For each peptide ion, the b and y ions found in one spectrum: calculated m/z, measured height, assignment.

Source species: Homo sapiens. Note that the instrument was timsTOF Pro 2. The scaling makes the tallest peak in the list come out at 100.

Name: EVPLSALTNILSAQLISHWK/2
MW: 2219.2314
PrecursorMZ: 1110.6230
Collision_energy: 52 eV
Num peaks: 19
229.118 33 b2
326.171 81 b3
333.192 29 y2
439.255 13 b4
470.251 33 y3
557.283 100 y4
597.324 87 b6
670.367 13 y5
710.408 55 b7
783.451 33 y6
911.510 13 y7
982.547 69 y8
1038.583 61 b10
1069.579 15 y9
1182.663 51 y10
1295.747 79 y11
1409.790 68 y12
1510.838 15 y13
1623.922 33 y14

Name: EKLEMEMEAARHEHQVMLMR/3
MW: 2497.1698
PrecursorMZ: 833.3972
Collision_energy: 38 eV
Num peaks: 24
258.145 17 b2
371.229 30 b3
457.739 10 y7(2+)
500.271 18 b4
550.284 18 y4
590.789 50 y9(2+)
631.312 52 b5
668.840 34 y10(2+)
704.358 18 y11(2+)
728.340 16 b12(2+)
739.877 38 y12(2+)
760.355 40 b6
777.411 57 y6
804.398 34 y13(2+)
861.390 47 b14(2+)
869.919 8 y14(2+)
914.470 17 y7
925.420 47 b15(2+)
934.440 17 y15(2+)
999.960 18 y16(2+)
1064.481 64 y17(2+)
1121.023 100 y18(2+)
1180.571 23 y9
1318.613 8 b11

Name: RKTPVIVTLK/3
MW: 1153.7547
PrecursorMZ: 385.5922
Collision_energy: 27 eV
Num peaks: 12
260.197 96 y2
285.203 19 b2
348.232 40 b6(2+)
361.245 18 y3
386.251 46 b3
460.313 44 y4
573.397 82 y5
582.372 100 b5
672.465 86 y6
695.456 65 b6
769.518 88 y7
794.525 84 b7

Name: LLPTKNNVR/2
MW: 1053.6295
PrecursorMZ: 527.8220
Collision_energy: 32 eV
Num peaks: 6
388.230 19 y3
502.273 63 y4
630.368 100 y5
731.416 98 y6
828.469 99 y7
941.553 8 y8

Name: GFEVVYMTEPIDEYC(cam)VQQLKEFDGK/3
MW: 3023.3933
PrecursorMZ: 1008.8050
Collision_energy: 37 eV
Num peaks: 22
205.097 18 b2
334.140 58 b3
433.208 100 b4
482.759 42 y8(2+)
532.277 96 b5
595.272 9 y5
596.322 29 y10(2+)
695.340 34 b6
723.367 15 y6
826.380 56 b7
927.428 23 b8
984.972 28 y16(2+)
1049.494 15 y17(2+)
1056.471 7 b9
1100.017 55 y18(2+)
1165.538 47 y19(2+)
1191.637 7 y10
1247.069 71 y20(2+)
1296.604 47 y21(2+)
1346.138 7 y22(2+)
1351.667 7 y11
1514.731 8 y12

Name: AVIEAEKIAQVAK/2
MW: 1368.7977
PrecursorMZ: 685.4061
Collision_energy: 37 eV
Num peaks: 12
317.218 85 y3
413.239 42 b4
484.277 37 b5
516.314 37 y5
613.319 100 b6
629.398 70 y6
757.493 17 y7
886.536 20 y8
925.535 52 b9
957.573 68 y9
1053.594 22 b10
1086.615 38 y10